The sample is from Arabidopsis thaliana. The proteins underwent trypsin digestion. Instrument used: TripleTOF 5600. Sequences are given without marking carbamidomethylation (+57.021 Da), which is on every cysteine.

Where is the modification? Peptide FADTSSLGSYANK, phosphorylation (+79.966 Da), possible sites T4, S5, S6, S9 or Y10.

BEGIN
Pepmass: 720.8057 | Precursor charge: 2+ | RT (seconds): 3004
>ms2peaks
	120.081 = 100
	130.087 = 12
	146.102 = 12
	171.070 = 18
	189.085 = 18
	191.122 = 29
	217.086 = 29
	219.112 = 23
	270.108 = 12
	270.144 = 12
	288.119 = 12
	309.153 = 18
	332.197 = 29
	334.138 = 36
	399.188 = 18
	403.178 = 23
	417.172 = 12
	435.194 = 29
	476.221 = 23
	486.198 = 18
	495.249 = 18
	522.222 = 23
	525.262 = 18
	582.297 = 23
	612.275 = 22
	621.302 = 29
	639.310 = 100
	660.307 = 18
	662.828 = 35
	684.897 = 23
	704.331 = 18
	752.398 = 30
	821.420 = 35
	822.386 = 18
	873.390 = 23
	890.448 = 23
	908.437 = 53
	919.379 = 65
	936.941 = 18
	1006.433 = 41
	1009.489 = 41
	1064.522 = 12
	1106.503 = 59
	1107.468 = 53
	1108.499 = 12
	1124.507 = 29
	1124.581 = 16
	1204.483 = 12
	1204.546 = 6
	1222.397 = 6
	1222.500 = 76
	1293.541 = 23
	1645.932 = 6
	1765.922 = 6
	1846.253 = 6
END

b5 at 522.222 and y8 at 919.379 will fit S6 but will not fit S5. Agreement with b4 at 435.194, y8 at 919.379 and y9 at 1006.433 is found for S6 but not for T4. Agreement with y5 at 582.297, y6 at 639.310 and y7 at 752.398 is found for S6 but not for S9. FADTSS[+79.9663]LGSYANK, with S6 as the site.

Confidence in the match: 98%
Peaks accounted for: 332.20 = y3 | 495.25 = y4 | 582.30 = y5 | 639.31 = y6 | 752.40 = y7 | 919.38 = y8 | 1006.43 = y9 | 1107.47 = y10 | 1222.50 = y11 | 1293.54 = y12 | 219.11 = b2 | 334.14 = b3 | 435.19 = b4 | 522.22 = b5 | 130.09 = y1-NH3 | 621.30 = y6-H2O | 821.42 = y8-H3PO4 | 908.44 = y9-H3PO4 | 1009.49 = y10-H3PO4 | 1124.51 = y11-H3PO4 | 1204.48 = y11-H2O | 417.17 = b4-H2O | 704.33 = b7-H3PO4 | 270.11 = int ADT-H2O | 288.12 = int ADT | 120.08 = immonium F